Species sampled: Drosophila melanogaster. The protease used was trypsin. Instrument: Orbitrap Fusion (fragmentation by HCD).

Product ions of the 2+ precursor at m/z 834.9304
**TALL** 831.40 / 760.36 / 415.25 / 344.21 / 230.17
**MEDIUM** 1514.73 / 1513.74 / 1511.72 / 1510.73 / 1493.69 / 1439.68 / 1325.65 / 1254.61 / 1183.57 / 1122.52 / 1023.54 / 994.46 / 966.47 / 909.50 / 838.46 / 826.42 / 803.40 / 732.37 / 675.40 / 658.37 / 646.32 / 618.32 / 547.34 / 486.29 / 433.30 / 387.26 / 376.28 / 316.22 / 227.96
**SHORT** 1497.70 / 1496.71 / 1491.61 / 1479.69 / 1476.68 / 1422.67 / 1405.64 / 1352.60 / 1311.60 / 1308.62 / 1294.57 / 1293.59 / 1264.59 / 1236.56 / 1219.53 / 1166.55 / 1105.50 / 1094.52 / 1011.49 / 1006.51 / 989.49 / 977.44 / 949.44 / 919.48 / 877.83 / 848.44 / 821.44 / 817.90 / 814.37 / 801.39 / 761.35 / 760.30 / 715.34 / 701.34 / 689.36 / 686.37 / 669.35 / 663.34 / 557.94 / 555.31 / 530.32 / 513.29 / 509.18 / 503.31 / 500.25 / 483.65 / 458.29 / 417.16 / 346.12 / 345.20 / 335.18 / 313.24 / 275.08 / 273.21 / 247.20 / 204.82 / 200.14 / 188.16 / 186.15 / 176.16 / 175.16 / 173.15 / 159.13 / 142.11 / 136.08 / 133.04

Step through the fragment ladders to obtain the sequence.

For precursor m/z 834.9304 and charge 2+: neutral mass 1667.846 Da.

With water plus a proton (19.018) as the starting point, the y ladder from the C-terminus reads:
y1 376.28: +357.26 = K(+229.16)
y2 433.30: +57.02 = G
y3 547.34: +114.04 = N
y4 675.40: +128.06 = Q
y5 838.46: +163.06 = Y
y6 909.50: +71.04 = A
y7 1023.54: +114.04 = N
y8 1183.57: +160.03 = C(+57.02)
y9 1254.61: +71.04 = A
y10 1325.65: +71.04 = A
Interval from the last y ion to the full peptide (MH+): 343.20 = N with the terminal +229.16

b series from the N-terminal end, starting value H+ (1.007):
b1 344.21: +343.20 = N with the terminal +229.16
b2 415.25: +71.04 = A
b3 486.29: +71.04 = A
b4 646.32: +160.03 = C(+57.02)
b5 760.36: +114.04 = N
b6 831.40: +71.04 = A
b7 994.46: +163.06 = Y
b8 1122.52: +128.06 = Q
b9 1236.56: +114.04 = N
b10 1293.59: +57.03 = G
(MH+ - H2O) less the final b ion: 357.25 = K(+229.16)

Assigned peptide [TMT6plex]-NAAC[Carbamidomethyl]NAYQNGK[TMT6plex], theoretical mass 1667.846 Da.

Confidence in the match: 0.99
Interpreted peaks:
376.28: y1
433.30: y2
547.34: y3
675.40: y4
838.46: y5
909.50: y6
1023.54: y7
1183.57: y8
1254.61: y9
1325.65: y10
344.21: b1
415.25: b2
486.29: b3
646.32: b4
760.36: b5
831.40: b6
994.46: b7
1122.52: b8
1236.56: b9
1293.59: b10
530.32: y3-NH3
658.37: y4-NH3
821.44: y5-NH3
1006.51: y7-NH3
1166.55: y8-NH3
1308.62: y10-NH3
814.37: b6-NH3
977.44: b7-NH3
1105.50: b8-NH3
1219.53: b9-NH3
316.22: a1
387.26: a2
458.29: a3
618.32: a4
732.37: a5
803.40: a6
966.47: a7
1094.52: a8
826.42: prec-NH3++
275.08: internal C[Carbamidomethyl]N
346.12: internal AC[Carbamidomethyl]N
417.16: internal AAC[Carbamidomethyl]N
509.18: internal C[Carbamidomethyl]NAY
133.04: imm(C(cam))
136.08: imm(Y)
230.17: tag ion